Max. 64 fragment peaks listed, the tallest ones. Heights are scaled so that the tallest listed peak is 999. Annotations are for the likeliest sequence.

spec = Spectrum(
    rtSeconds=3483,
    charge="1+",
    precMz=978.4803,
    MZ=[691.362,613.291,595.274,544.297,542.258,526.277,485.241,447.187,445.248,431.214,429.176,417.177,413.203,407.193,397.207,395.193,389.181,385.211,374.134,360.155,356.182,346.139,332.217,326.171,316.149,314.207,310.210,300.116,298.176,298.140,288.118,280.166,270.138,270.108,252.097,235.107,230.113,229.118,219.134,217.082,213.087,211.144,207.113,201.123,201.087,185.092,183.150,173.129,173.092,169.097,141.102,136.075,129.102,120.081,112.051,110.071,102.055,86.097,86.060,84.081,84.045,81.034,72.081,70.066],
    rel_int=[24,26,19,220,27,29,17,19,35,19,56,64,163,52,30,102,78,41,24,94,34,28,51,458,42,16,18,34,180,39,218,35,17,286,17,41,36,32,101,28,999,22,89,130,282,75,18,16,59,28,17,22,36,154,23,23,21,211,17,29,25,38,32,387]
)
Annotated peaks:
219.134  y2
332.217  y3
544.297  y5
691.362  y6
201.087  b2
288.118  b3
201.123  y2-H2O
314.207  y3-H2O
417.177  b4-H2O
173.092  a2
298.140  int(DIS-H2O)
316.149  int(DIS)
326.171  int(PDI)
360.155  int(FPD)
413.203  int(PDIS)
447.187  int(SFPD)
70.066  imm(P)
84.045  imm(E-H2O)
86.097  imm(L/I)
102.055  imm(E)
120.081  imm(F)
Possible identities:
1. AESFPDISL 99%
Mods: none
Formula: C44H67N9O16
Precursor mass error: +2.5 ppm
Backbone bonds with an ion: 5 of 8
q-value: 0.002
From protein: Early growth response protein 1 (EGR1, P18146)
Protein positions: 102-110
Order not shown by the fragments: A1-E2, P5-D6, S8-L9

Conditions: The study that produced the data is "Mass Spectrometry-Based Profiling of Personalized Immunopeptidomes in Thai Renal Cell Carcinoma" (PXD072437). Sample origin: Homo sapiens. Tissue pulverised and lysed; HLA class I complexes immunopurified with W6/32 antibody on Protein G; peptides eluted in 10% acetic acid; offline RP-HPLC into 11 pooled fractions; nano LC-MS/MS on Q Exactive, label-free. Experimental condition: material: kidney tumour tissue; clinical group: renal cell carcinoma; extract: HLA class I immunopeptides (W6/32 immunoprecipitation); fraction: 6. The peptides were measured without protease digestion. The instrument used was Q Exactive HF.